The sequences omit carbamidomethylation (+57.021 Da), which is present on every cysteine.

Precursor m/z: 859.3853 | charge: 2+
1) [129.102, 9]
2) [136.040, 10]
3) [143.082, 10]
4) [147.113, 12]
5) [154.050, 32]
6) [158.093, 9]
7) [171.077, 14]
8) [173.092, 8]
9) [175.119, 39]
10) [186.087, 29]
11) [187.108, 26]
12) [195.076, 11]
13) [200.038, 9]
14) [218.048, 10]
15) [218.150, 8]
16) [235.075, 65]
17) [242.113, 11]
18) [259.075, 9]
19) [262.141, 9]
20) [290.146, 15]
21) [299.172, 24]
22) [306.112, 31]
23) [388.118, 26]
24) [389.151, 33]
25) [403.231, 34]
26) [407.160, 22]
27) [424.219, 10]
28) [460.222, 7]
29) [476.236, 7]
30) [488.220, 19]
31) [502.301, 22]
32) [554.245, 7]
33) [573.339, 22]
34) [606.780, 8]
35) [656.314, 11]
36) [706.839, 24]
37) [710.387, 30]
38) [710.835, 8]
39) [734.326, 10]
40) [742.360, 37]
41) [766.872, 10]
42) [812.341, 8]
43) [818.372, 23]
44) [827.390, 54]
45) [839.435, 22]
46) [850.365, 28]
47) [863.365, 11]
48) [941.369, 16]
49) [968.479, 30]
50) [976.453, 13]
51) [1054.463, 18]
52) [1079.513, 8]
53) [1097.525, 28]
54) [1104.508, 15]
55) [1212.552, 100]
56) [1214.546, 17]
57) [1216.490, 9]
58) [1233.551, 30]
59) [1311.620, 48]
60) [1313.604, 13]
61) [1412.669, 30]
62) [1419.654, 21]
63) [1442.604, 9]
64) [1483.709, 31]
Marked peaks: 175.119 [y1 +R] | 290.146 [y2 +D] | 403.231 [y3 +L] | 502.301 [y4 +V] | 573.339 [y5 +A] | 839.435 [y7 +EH] | 968.479 [y8 +E] | 1097.525 [y9 +E] | 1212.552 [y10 +D] | 606.780 [y10++] | 1311.620 [y11 +V] | 656.314 [y11++] | 1412.669 [y12 +T] | 706.839 [y12++] | 1483.709 [y13 +A] | 742.360 [y13++] | 235.075 [b2 +SM[Oxidation]] | 306.112 [b3 +A] | 407.160 [b4 +T] | 1216.490 [b11] | 158.093 [y1-NH3] | 476.236 [y8-NH3++] | 1079.513 [y9-H2O] | 171.077 [b2-CH4SO] | 242.113 [b3-CH4SO] | 389.151 [b4-H2O] | 488.220 [b5-H2O] | 827.390 [precursor-CH4SO++] | 173.092 [internal-AT]
Sequence: SM[Oxidation]ATVDEEEHAVLDR
Confidence: near certain, 99%
Mass error: -3.7 ppm | Matched intensity: 59% | Bond coverage: 12 of 14 | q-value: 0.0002 | Order not shown by the fragments: S1-M2, E9-H10

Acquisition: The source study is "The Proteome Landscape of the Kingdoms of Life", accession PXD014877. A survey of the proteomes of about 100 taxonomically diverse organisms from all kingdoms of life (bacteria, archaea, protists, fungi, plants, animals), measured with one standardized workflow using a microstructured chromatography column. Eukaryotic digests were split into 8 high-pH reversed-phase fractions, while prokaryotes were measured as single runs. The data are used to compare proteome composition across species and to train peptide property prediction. Experimental condition: organism: Gallus gallus; fraction: high-pH fraction 7. Enzyme: trypsin. Acquisition: HCD on Q Exactive.